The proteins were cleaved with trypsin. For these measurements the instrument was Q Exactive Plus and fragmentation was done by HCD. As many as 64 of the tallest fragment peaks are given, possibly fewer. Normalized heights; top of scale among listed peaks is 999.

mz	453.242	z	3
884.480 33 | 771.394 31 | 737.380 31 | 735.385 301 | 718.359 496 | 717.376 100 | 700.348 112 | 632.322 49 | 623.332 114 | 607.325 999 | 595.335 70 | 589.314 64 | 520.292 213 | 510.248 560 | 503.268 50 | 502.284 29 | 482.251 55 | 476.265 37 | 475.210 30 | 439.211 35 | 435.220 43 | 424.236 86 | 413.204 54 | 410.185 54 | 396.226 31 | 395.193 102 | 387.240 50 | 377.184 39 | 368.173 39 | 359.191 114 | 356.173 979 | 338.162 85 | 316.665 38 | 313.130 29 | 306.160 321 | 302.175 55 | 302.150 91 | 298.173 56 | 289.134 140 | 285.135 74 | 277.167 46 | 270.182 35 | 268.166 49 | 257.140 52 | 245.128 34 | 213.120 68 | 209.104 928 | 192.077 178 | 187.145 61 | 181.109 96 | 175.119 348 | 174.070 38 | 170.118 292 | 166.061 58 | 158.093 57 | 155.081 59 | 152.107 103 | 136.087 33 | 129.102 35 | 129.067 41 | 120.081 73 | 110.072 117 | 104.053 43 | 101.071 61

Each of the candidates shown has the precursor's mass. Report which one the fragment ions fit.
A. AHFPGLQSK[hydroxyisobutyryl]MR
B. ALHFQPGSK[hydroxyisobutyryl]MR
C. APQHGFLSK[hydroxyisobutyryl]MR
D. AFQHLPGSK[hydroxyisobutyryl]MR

Option A: AHFPGLQSK[hydroxyisobutyryl]MR. In terms of matched b and y ions, the counts are 9 for A, 4 for B, 4 for C and 4 for D.

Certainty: 0.90
Peak annotations: 101.07 immonium Q | 104.05 immonium M | 110.07 immonium H | 120.08 immonium F | 155.08 internal PG | 158.09 y1-17 | 175.12 y1 | 181.11 a2 | 209.10 b2 | 245.13 internal FP | 257.14 internal HF-28 | 268.17 internal PGL | 285.14 internal HF | 289.13 y2-17 | 302.15 internal FPG | 306.16 y2 | 338.16 b3-18 | 356.17 b3 | 359.19 y5-18(2+) | 396.23 internal PGLQ | 435.22 b4-18 | 439.21 internal HFPG | 482.25 a5 | 502.28 y3-18 | 503.27 y3-17 | 510.25 b5 | 520.29 y3 | 589.31 y4-18 | 595.34 a6 | 607.33 y4 | 623.33 b6 | 717.38 y5-18 | 718.36 y5-17 | 735.39 y5